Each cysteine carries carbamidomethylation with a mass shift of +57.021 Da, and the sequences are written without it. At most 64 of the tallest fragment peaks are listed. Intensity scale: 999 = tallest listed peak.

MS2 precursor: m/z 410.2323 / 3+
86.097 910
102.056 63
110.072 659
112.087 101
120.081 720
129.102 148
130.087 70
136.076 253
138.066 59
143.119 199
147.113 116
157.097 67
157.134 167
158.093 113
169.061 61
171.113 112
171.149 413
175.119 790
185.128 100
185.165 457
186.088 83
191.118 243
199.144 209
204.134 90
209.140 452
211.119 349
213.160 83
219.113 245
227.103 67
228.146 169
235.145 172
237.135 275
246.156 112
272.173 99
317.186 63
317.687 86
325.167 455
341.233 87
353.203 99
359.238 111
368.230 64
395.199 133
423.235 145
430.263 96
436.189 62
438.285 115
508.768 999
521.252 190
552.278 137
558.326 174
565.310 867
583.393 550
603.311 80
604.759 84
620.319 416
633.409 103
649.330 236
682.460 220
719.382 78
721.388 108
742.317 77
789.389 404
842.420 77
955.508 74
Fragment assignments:
m/z 175.12: y1 +R
m/z 789.39: y7
m/z 395.20: y7^2
m/z 508.77: y9^2 +AR
m/z 565.31: y10^2 +L
m/z 213.16: b2 +VL
m/z 158.09: y1-NH3
m/z 185.17: a2
m/z 341.23: internal-LAR
m/z 438.29: internal-LARP
m/z 86.10: L/I immonium
m/z 112.09: R-NH3 immonium
m/z 136.08: Y immonium
Best hit: VLARPPAAYDR
Reliability: 0.90
Competing matches: nothing close
Calculated mass: 1227.6724 Da
Precursor mass error: +2.2 ppm
Cleavages seen: 4 of 10
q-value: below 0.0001
Residues whose order the peaks leave open: A3-R4, P5-D10

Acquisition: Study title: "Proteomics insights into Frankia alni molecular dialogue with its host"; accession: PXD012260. Species sampled: Frankia alni ACN14a. Sample details: strain: ACN14a. The digest was prepared with trypsin. The data come from Q Exactive.